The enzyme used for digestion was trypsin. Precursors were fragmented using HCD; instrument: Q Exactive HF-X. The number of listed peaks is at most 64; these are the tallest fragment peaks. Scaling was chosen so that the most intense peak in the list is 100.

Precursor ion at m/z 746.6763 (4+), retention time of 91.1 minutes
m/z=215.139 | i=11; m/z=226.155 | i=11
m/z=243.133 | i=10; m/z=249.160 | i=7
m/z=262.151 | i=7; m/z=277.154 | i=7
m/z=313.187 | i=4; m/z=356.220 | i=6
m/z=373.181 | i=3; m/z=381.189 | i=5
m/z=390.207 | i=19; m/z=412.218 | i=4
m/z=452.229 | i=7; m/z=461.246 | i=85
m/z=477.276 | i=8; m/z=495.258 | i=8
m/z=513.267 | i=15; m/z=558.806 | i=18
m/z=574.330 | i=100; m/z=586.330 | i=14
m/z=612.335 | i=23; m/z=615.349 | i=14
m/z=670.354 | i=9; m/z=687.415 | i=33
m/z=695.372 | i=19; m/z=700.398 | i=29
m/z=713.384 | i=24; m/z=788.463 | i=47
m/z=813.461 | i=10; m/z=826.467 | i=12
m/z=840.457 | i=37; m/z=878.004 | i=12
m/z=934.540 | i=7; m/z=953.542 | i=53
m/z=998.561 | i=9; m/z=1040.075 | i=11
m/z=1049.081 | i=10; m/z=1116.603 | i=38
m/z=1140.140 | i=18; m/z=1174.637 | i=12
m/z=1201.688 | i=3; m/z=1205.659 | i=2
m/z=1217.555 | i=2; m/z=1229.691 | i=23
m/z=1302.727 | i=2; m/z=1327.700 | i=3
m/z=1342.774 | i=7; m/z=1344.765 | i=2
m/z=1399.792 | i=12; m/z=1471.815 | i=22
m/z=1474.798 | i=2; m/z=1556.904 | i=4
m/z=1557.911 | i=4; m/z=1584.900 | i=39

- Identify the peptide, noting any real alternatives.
  GLVREDAVLYLLEIPKGETVTILAQSR 0.99

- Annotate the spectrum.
  y2 (262.151), y3 (390.207), y4 (461.246), y5 (574.330), y6 (687.415), y7 (788.463), y11 (1174.637), y12 (1302.727), y13 (1399.792), y13++ (700.398), y16++ (878.004), y17++ (934.540), b6 (670.354), b8 (840.457), b9 (953.542), b9++ (477.276), b10 (1116.603), b10++ (558.806), b11 (1229.691), b11++ (615.349), b12 (1342.774), b13 (1471.815), b14 (1584.900), b18++ (998.561), b19++ (1049.081), y3-NH3 (373.181), b8-NH3++ (412.218), b19-H2O++ (1040.075), b21-H2O++ (1140.140), a11 (1201.688), a14 (1556.904), int TI (215.139), int PK (226.155), int LE (243.133), int LY-CO (249.160), int LY (277.154), int LAQ (313.187), int LLE (356.220), int PKGET (513.267), int PKGETV (612.335), a14 iso1 (1557.911)